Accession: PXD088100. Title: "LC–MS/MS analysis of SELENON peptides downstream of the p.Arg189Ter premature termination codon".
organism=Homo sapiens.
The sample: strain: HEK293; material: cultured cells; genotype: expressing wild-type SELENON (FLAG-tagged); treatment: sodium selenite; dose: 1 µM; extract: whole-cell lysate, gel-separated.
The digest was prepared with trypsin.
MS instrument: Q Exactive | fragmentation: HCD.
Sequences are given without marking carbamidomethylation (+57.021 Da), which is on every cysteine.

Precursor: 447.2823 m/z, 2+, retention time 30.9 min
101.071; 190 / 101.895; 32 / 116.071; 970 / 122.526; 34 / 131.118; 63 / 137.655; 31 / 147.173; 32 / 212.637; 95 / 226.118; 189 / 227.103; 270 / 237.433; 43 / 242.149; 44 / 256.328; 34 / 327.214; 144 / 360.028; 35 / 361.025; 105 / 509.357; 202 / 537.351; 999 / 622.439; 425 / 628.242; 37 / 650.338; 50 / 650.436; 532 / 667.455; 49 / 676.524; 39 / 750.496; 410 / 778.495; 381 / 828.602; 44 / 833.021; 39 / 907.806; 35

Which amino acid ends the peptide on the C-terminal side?
P = proline.

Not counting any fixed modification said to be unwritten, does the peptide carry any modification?
None.

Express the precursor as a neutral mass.
892.550 Da, calculated as (m/z − 1.00728) × 2.

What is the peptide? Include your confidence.
RGLPLLQP
Match confidence: very strong

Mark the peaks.
immonium Q (101.071), y1 (116.071), b4²⁺ (212.637), y2-H2O (226.118), y2-NH3 (227.103), LQ internal (242.149), b3 (327.214), a5 (509.357), b5 (537.351), a6 (622.439), b6 (650.436), a7 (750.496), b7 (778.495)

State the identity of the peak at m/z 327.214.
Peak m/z 327.214 -> b3: the first 3 residues (RGL), charge 1+.

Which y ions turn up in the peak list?
y1.

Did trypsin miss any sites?
1, on the C-terminal side of R1.